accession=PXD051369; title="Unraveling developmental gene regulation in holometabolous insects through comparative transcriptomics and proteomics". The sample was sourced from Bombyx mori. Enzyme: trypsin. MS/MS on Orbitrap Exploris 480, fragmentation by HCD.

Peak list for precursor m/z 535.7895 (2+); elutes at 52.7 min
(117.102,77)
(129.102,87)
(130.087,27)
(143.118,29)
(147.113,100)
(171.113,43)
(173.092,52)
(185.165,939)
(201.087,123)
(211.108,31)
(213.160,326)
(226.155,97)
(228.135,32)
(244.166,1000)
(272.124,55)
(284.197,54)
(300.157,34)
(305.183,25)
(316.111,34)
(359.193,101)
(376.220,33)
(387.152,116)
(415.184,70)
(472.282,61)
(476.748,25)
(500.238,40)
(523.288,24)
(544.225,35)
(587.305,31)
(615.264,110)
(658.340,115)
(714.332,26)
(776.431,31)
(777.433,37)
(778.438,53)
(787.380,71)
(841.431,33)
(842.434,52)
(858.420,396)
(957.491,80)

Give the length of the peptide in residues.
It has 10 residues.

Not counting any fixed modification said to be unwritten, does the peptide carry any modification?
Modifications to report: none.

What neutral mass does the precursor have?
Applying (m/z − 1.00728) × 2 yields 1069.564 Da.

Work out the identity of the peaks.
y1 at 147.113 | y2 at 244.166 | y3 at 359.193 | y4 at 472.282 | y5 at 587.305 | y6 at 658.340 | y7 at 787.380 | y8 at 858.420 | y9 at 957.491 | b2 at 213.160 | b3 at 284.197 | y1-H2O at 129.102 | y1-NH3 at 130.087 | y2-H2O at 226.155 | a2 at 185.165 | internal VA-CO at 143.118 | internal VA at 171.113 | internal AE-CO at 173.092 | internal AE at 201.087 | internal AEA at 272.124 | internal VAE at 300.157 | internal AEAD at 387.152 | internal ADID at 415.184

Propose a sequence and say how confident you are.
IVAEADIDPK
Match probability: 99%

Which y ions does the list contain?
y1, y2, y3, y4, y5, y6, y7, y8 and y9.